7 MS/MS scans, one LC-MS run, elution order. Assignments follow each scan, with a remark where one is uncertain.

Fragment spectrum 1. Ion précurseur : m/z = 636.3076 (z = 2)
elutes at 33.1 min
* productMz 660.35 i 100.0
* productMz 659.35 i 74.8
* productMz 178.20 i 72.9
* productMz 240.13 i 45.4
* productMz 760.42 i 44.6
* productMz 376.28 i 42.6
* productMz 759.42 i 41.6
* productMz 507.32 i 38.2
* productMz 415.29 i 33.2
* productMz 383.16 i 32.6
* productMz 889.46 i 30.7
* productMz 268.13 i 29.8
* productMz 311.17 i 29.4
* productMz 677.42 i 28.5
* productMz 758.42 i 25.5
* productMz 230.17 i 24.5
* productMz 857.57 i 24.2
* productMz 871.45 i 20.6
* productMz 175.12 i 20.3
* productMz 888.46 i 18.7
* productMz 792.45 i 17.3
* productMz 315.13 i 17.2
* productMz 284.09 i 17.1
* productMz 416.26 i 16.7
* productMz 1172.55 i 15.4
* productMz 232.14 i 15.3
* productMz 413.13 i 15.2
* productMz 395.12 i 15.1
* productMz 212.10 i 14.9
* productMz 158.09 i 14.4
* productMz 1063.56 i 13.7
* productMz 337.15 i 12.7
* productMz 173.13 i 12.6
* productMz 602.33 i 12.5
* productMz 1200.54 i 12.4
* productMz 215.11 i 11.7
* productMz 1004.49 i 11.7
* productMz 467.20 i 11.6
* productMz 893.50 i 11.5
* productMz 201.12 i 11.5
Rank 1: no confident match

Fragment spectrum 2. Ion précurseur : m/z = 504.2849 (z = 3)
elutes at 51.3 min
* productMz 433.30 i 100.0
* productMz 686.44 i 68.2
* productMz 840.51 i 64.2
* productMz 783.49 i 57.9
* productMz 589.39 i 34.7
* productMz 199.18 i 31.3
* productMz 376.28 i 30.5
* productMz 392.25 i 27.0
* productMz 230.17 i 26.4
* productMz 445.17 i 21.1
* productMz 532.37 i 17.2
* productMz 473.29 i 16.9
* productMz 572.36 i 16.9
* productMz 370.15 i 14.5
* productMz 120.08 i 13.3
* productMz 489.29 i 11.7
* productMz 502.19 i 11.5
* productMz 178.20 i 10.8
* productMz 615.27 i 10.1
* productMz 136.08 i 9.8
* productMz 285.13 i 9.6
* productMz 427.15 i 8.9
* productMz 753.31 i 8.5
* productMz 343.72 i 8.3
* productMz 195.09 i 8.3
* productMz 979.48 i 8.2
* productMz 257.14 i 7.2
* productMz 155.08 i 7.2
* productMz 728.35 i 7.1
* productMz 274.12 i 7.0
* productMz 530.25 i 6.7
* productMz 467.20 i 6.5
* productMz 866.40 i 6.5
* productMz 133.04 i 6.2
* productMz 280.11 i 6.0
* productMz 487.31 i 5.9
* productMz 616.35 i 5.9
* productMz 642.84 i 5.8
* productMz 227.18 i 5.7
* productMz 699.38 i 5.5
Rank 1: no reliable match

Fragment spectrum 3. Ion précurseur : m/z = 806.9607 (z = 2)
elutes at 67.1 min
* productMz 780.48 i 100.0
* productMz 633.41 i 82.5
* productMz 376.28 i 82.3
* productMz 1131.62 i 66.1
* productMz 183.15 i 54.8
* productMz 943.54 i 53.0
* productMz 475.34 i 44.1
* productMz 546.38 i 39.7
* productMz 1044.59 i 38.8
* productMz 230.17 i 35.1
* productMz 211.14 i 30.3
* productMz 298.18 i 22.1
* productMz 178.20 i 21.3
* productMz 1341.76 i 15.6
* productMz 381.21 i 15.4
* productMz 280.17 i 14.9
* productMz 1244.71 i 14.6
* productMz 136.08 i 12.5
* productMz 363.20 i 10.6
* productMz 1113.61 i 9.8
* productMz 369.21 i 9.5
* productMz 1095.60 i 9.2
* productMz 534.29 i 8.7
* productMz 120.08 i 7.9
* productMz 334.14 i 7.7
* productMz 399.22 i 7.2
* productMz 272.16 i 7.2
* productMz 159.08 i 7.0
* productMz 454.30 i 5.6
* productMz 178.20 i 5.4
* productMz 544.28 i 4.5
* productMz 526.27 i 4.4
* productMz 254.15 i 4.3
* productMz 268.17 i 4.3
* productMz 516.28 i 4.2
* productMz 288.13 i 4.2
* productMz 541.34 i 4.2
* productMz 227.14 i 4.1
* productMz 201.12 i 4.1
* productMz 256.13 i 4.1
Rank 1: unidentified

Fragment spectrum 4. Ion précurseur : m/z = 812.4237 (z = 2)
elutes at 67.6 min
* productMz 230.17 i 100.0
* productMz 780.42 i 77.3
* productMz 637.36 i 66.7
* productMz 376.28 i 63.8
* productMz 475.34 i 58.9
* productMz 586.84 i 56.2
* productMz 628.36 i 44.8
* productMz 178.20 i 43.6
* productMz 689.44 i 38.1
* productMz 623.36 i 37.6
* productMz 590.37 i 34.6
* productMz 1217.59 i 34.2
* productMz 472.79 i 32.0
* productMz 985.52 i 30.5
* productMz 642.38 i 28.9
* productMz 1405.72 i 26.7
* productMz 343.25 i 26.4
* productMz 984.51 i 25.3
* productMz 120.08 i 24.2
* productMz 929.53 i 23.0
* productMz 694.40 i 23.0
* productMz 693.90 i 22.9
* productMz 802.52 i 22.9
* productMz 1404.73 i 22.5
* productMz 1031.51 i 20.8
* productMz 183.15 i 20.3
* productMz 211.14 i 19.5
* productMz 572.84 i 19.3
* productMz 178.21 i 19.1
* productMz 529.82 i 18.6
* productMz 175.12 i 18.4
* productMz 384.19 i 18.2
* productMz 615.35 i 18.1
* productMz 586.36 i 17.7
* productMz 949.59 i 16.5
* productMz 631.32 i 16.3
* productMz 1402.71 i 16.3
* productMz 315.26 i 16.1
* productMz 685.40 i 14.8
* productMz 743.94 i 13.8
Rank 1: (tmt)-LWGLTEM(ox)FPER
Probability correct: 65%
Annotated peaks:
* productMz 230.17 i 100.0 label cleaved tag
* productMz 780.42 i 77.3 label prec-CH4SO++
* productMz 637.36 i 66.7 label n/a
* productMz 376.28 i 63.8 label n/a
* productMz 475.34 i 58.9 label n/a
* productMz 586.84 i 56.2 label n/a
* productMz 628.36 i 44.8 label n/a
* productMz 178.20 i 43.6 label n/a
* productMz 689.44 i 38.1 label n/a
* productMz 623.36 i 37.6 label n/a
* productMz 590.37 i 34.6 label n/a
* productMz 1217.59 i 34.2 label y10-CH4SO+
* productMz 472.79 i 32.0 label n/a
* productMz 985.52 i 30.5 label n/a
* productMz 642.38 i 28.9 label n/a
* productMz 1405.72 i 26.7 label n/a
* productMz 343.25 i 26.4 label b1+
* productMz 984.51 i 25.3 label n/a
* productMz 120.08 i 24.2 label Imm-F
* productMz 929.53 i 23.0 label b6+
* productMz 694.40 i 23.0 label n/a
* productMz 693.90 i 22.9 label n/a
* productMz 802.52 i 22.9 label n/a
* productMz 1404.73 i 22.5 label n/a
* productMz 1031.51 i 20.8 label y9-CH4SO+
* productMz 183.15 i 20.3 label n/a
* productMz 211.14 i 19.5 label n/a
* productMz 572.84 i 19.3 label n/a
* productMz 178.21 i 19.1 label n/a
* productMz 529.82 i 18.6 label n/a
* productMz 175.12 i 18.4 label y1+
* productMz 384.19 i 18.2 label y3-NH3+
* productMz 615.35 i 18.1 label n/a
* productMz 586.36 i 17.7 label b3+
* productMz 949.59 i 16.5 label n/a
* productMz 631.32 i 16.3 label y5-CH4SO+
* productMz 1402.71 i 16.3 label n/a
* productMz 315.26 i 16.1 label a1+
* productMz 685.40 i 14.8 label n/a
* productMz 743.94 i 13.8 label n/a

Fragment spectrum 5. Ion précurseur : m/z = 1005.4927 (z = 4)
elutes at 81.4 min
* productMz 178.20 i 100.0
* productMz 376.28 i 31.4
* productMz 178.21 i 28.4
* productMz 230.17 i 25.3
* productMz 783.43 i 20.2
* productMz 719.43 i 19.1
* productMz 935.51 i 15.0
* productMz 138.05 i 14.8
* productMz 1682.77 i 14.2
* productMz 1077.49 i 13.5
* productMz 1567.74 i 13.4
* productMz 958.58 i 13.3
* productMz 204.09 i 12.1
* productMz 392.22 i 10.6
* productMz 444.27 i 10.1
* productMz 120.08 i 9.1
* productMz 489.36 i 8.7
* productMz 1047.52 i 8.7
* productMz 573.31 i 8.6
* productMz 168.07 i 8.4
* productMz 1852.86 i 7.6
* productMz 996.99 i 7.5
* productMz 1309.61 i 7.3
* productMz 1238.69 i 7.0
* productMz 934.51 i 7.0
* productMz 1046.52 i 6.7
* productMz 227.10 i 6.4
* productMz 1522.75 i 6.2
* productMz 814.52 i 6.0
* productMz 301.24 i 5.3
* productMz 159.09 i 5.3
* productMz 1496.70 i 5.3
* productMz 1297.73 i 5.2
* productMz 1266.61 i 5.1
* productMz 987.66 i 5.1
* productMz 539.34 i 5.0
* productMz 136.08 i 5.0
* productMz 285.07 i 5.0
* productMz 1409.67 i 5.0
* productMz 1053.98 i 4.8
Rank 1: not identified

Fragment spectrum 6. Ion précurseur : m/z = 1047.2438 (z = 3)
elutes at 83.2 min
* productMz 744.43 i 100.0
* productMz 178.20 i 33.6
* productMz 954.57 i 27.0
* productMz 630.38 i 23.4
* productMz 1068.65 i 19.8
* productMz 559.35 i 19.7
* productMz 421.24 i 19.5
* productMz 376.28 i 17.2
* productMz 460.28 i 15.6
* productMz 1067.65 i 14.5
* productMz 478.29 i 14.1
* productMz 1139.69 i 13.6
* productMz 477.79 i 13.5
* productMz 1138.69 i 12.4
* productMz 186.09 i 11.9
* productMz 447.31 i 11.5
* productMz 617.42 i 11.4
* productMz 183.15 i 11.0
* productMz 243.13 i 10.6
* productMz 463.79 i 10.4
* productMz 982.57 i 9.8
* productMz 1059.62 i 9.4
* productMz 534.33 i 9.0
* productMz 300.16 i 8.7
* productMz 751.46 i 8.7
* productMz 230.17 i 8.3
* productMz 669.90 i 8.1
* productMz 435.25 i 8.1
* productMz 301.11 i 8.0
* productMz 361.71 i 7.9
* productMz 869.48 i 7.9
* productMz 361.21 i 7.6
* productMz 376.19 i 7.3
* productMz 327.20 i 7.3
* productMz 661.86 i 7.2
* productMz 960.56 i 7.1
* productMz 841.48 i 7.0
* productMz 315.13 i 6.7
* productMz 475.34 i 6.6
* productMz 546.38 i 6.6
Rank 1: (tmt)-MVVANPILAQADIDFLLGELELLGQDL
Probability correct: 90%
Modified residues: a TMT 6/10/11-plex tag on the N-terminus | Intensity explained: 53%
Annotated peaks:
* productMz 744.43 i 100.0 label b5+
* productMz 178.20 i 33.6 label n/a
* productMz 954.57 i 27.0 label b7+
* productMz 630.38 i 23.4 label b4+
* productMz 1068.65 i 19.8 label n/a
* productMz 559.35 i 19.7 label b3+
* productMz 421.24 i 19.5 label n/a
* productMz 376.28 i 17.2 label n/a
* productMz 460.28 i 15.6 label b2+
* productMz 1067.65 i 14.5 label b8+
* productMz 478.29 i 14.1 label n/a
* productMz 1139.69 i 13.6 label b9+ M+1
* productMz 477.79 i 13.5 label n/a
* productMz 1138.69 i 12.4 label b9+
* productMz 186.09 i 11.9 label internal-AN
* productMz 447.31 i 11.5 label n/a
* productMz 617.42 i 11.4 label n/a
* productMz 183.15 i 11.0 label n/a
* productMz 243.13 i 10.6 label internal-EL
* productMz 463.79 i 10.4 label n/a
* productMz 982.57 i 9.8 label n/a
* productMz 1059.62 i 9.4 label n/a
* productMz 534.33 i 9.0 label n/a
* productMz 300.16 i 8.7 label internal-ADI
* productMz 751.46 i 8.7 label n/a
* productMz 230.17 i 8.3 label cleaved tag
* productMz 669.90 i 8.1 label n/a
* productMz 435.25 i 8.1 label n/a
* productMz 301.11 i 8.0 label internal-GQD
* productMz 361.71 i 7.9 label n/a
* productMz 869.48 i 7.9 label n/a
* productMz 361.21 i 7.6 label b1+
* productMz 376.19 i 7.3 label internal-IDF
* productMz 327.20 i 7.3 label n/a
* productMz 661.86 i 7.2 label n/a
* productMz 960.56 i 7.1 label n/a
* productMz 841.48 i 7.0 label b6+
* productMz 315.13 i 6.7 label internal-QAD
* productMz 475.34 i 6.6 label n/a
* productMz 546.38 i 6.6 label n/a
Apparently also in the isolation window: (tmt)-QIHNFISTSTFSQYTVVDDIAVAK(tmt)/3 at m/z 1048.23, with y1+ 376.28, y2+ 447.31, y3+ 546.38, y4+ 617.42, b5+ 869.48, y7+ 960.56, b6+ 982.57, y8+ 1059.62

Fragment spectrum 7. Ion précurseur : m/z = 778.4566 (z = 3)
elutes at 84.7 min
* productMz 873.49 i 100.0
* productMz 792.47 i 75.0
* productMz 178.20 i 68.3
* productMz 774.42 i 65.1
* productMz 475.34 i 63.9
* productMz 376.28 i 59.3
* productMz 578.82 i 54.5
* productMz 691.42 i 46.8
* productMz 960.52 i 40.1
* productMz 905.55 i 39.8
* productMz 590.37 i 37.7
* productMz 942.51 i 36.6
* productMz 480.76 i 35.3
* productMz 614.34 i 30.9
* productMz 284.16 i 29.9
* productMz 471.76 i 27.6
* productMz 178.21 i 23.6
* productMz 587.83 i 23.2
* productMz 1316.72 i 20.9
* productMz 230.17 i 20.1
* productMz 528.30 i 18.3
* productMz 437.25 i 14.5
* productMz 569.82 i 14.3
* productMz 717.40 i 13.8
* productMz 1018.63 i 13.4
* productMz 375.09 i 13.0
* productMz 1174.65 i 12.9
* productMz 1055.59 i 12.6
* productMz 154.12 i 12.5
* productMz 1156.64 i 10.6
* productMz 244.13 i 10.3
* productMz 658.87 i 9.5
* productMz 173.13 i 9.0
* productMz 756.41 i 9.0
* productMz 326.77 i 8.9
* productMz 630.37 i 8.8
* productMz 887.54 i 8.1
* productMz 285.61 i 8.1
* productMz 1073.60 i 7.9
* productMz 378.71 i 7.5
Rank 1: not identified

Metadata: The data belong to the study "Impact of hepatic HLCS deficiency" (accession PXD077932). This one is from Mus musculus. Recorded for this sample: run type: fraction series; material: liver; genotype: Hlcs floxed; time: 24 h fasted; tmt mix: eGFP-injected control and iCre-injected Hlcs liver knockout; fraction: 10. The proteins were cleaved with trypsin. Acquisition details: instrument Orbitrap Fusion Lumos, fragmentation HCD.